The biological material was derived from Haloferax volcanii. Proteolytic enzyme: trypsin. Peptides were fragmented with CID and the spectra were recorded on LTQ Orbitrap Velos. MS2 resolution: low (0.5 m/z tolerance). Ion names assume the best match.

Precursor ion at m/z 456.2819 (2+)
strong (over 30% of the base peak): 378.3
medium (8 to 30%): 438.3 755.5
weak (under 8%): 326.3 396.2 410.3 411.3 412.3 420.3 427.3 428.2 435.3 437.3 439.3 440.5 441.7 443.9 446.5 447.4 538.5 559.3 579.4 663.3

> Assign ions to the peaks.
446.5 y4, 755.5 y7, 378.3 y7^2, 438.3 a5, 447.4 prec-H2O^2

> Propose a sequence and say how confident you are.
GVPVLLDAK, probability 99%

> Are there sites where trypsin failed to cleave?
No missed cleavages.

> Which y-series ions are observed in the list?
y4 and y7.

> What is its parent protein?
Orotidine 5'-phosphate decarboxylase (pyrF, A0A8T5C813), residues 85 to 93.

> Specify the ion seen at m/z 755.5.
That's y7 at m/z 755.5, in other words the last 7 residues (PVLLDAK), charge 1+.